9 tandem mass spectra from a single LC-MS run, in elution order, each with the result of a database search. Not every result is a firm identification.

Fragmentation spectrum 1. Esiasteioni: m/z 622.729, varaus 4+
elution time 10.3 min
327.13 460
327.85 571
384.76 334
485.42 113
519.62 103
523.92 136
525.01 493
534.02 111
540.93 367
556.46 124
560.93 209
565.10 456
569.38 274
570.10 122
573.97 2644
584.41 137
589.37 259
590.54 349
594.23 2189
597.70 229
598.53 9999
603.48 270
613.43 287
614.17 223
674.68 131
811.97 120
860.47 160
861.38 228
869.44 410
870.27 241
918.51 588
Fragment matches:
m/z 598.53: precursor-H3PO4++++
m/z 594.23: a5
m/z 918.51: b15++
m/z 869.44: b15-H3PO4++
m/z 384.76: y6++
Ranking:
  DDS[Phospho]HSAEDS[Phospho]EDEKDDHKNVR, 0.35
  DDSHS[Phospho]AEDS[Phospho]EDEKDDHKNVR, 0.30
  DDS[Phospho]HS[Phospho]AEDSEDEKDDHKNVR, 0.25
The fragments leave the site open.
Species: Mus musculus

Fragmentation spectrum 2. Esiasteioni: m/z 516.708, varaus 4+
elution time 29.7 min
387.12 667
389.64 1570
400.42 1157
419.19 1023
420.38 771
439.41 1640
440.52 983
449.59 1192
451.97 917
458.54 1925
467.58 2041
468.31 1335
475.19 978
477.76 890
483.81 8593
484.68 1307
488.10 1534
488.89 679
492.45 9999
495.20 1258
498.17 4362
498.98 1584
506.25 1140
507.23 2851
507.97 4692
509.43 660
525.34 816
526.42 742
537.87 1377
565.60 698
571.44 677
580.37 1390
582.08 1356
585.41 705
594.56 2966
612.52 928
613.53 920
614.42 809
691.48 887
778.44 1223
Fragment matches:
m/z 492.45: precursor-H3PO4++++
m/z 498.17: b14-H3PO4+++
m/z 439.41: y7++
m/z 537.87: b9++
m/z 582.08: y10++
m/z 778.44: y6
m/z 475.19: y3
m/z 691.48: y5
m/z 387.12: b6++
m/z 509.43: b8++
Ranking:
  S[Phospho]HSHEDEDGIVSSEYHR, 0.55
  SHS[Phospho]HEDEDGIVSSEYHR, 0.45
The fragments leave the site open.
Species: Mus musculus

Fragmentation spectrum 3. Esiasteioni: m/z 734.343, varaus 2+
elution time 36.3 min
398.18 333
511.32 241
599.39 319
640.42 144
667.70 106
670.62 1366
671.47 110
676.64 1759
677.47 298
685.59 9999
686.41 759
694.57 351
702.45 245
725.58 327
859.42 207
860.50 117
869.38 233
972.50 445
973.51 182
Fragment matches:
m/z 685.59: precursor-H3PO4++
m/z 972.50: y8
m/z 398.18: b4-H3PO4
m/z 725.58: precursor-H2O++
m/z 599.39: y5
m/z 511.32: b5-H3PO4
m/z 869.38: b7
m/z 859.42: y7
m/z 973.51: y8 isotope
m/z 640.42: b6-H3PO4
m/z 860.50: y7 isotope
Ranking:
  RAS[Phospho]TIEMPQQAR, 0.50
  RAST[Phospho]IEMPQQAR, 0.40
The fragments leave the site open.
Species: Mus musculus

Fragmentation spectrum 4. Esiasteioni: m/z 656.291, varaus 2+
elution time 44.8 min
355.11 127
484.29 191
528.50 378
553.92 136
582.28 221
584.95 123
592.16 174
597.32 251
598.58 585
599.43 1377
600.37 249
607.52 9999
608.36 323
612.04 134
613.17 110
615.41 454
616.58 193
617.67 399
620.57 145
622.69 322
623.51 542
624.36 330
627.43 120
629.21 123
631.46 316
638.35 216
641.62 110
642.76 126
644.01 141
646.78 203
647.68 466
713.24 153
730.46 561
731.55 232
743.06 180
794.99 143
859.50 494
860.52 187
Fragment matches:
m/z 607.52: precursor-H3PO4++
m/z 599.43: y5
m/z 730.46: y6
m/z 859.50: y7
m/z 615.41: b6-H3PO4
m/z 528.50: y9-H3PO4++
m/z 600.37: y5 isotope
m/z 731.55: y6 isotope
m/z 616.58: b6-H3PO4 isotope
m/z 860.52: y7 isotope
Ranking:
  AST[Phospho]IEMPQQAR, 0.50
  AS[Phospho]TIEMPQQAR, 0.45
The fragments leave the site open.
Species: Mus musculus

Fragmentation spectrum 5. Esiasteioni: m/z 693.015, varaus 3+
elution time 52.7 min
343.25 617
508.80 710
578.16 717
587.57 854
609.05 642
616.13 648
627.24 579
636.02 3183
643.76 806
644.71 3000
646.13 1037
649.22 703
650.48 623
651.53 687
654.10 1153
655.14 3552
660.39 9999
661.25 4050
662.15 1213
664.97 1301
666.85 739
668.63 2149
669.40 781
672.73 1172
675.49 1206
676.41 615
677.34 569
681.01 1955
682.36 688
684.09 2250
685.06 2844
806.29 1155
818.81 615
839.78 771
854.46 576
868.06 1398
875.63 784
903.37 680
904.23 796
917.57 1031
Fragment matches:
m/z 660.39: precursor-H3PO4+++
m/z 636.02: b15++
m/z 868.06: b20++
m/z 664.97: b16++
m/z 806.29: y8
m/z 917.57: b11
m/z 343.25: y3
m/z 854.46: b21-H3PO4++
Ranking:
  APAAQPPAAAAPSAVGS[Phospho]PAAAPR, 0.55

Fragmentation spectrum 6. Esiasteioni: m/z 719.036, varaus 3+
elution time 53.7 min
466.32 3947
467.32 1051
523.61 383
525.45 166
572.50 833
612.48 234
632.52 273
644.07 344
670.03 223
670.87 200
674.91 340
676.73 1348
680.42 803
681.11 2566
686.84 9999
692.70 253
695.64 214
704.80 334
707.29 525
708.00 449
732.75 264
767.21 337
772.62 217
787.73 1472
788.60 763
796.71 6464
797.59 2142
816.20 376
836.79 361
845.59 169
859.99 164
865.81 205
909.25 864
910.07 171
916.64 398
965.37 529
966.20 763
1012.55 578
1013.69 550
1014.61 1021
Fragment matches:
m/z 686.84: precursor-H3PO4+++
m/z 796.71: b16-H3PO4++ or b8
m/z 466.32: y4
m/z 676.73: y19+++
m/z 467.32: y4 isotope
m/z 909.25: y17++
m/z 572.50: y10++
m/z 680.42: y12++
m/z 1012.55: b10
m/z 916.64: y18-H3PO4++
m/z 523.61: y10-H3PO4++
m/z 674.91: y13-H3PO4++
m/z 767.21: y15-H3PO4++
m/z 632.52: y6-H3PO4
m/z 612.48: b6
m/z 670.03: b13++
m/z 772.62: y14++
m/z 525.45: b5
Ranking:
  KPLSVSPSTDGLRSPS[Phospho]PPPR, 0.60
  KPLSVSPSTDGLRS[Phospho]PSPPPR, 0.35
The fragments leave the site open.

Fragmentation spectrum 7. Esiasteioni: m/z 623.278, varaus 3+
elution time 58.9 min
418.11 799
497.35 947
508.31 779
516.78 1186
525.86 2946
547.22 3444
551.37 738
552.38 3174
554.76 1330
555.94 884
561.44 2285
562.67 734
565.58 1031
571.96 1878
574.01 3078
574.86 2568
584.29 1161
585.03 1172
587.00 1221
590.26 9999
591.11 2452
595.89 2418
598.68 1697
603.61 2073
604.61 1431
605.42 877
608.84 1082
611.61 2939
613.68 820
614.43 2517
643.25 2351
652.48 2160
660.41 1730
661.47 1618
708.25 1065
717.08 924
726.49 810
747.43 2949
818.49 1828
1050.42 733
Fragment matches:
m/z 590.26: precursor-H3PO4+++
m/z 547.22: y4
m/z 552.38: b11-H2O++
m/z 747.43: y6
m/z 525.86: b10++
m/z 595.89: b12-H2O++
m/z 561.44: b11++
m/z 652.48: b13-H2O++
m/z 571.96: y11++
m/z 818.49: y7
m/z 660.41: y5
m/z 516.78: b10-H2O++
m/z 708.25: b6-H2O
m/z 717.08: b14-H2O++
m/z 418.11: y3
m/z 1050.42: b10
Ranking:
  RESDGT[Phospho]PGGLASLENER, 0.60
  RES[Phospho]DGTPGGLASLENER, 0.30
The fragments leave the site open.
Species: Mus musculus

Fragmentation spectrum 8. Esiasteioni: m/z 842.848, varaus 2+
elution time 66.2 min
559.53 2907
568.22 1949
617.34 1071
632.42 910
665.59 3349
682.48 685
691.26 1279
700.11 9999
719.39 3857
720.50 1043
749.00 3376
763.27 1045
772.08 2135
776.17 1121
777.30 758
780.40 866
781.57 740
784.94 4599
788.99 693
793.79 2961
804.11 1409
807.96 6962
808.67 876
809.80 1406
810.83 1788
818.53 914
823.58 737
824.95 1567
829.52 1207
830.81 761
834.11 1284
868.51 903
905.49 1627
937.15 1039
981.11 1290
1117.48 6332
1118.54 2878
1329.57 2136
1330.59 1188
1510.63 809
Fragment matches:
m/z 700.11: y12-H3PO4++
m/z 1117.48: y9
m/z 719.39: y6
m/z 749.00: y12++
m/z 665.59: y11++
m/z 793.79: precursor-H3PO4++
m/z 559.53: y9++
m/z 1118.54: y9 isotope
m/z 1329.57: y11
m/z 568.22: b5
m/z 905.49: y7
m/z 834.11: precursor-H2O++
m/z 1330.59: y11 isotope
m/z 720.50: y6 isotope
m/z 632.42: y5
m/z 868.51: b8-H3PO4
m/z 780.40: b7
m/z 1510.63: b13
m/z 682.48: b7-H3PO4
Ranking:
  STS[Phospho]PDPDWSSQLER, 0.95
Species: Mus musculus

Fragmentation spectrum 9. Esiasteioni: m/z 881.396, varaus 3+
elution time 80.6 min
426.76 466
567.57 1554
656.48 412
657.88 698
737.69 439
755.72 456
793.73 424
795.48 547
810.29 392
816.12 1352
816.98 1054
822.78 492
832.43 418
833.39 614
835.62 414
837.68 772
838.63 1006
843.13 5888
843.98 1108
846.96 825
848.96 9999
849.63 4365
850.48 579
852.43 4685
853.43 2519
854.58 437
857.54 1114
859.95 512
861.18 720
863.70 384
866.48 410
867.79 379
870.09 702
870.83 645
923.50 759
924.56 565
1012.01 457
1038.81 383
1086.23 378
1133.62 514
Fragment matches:
m/z 848.96: precursor-H3PO4+++
m/z 852.43: y7
m/z 853.43: y7 isotope
m/z 567.57: y10++
m/z 846.96: b16-H3PO4++
m/z 837.68: y14++
m/z 923.50: y8
m/z 1133.62: y10
m/z 426.76: y7++
m/z 656.48: y5
m/z 1086.23: y18++
Ranking:
  GVDTVS[Phospho]RSSLEMS[Phospho]PLAPVTNHER, 0.25
  GVDT[Phospho]VSRSSLEMS[Phospho]PLAPVTNHER, 0.20
  GVDTVSRSS[Phospho]LEMS[Phospho]PLAPVTNHER, 0.15
  GVDTVSRS[Phospho]SLEMS[Phospho]PLAPVTNHER, 0.15
The fragments leave the site open.

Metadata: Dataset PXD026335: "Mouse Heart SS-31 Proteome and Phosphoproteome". Sample from Mus musculus. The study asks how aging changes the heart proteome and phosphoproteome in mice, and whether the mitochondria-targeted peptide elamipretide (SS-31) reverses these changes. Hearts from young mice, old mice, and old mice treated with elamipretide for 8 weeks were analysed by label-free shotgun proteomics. Experimental condition: material: heart; extract: phosphopeptide enrichment (Fe-IMAC); method: LTQ Orbitrap Velos, CID ion trap MS/MS. Digestion was done with trypsin. Peptide fragmentation: CID. Fragment tolerance: 0.5 m/z.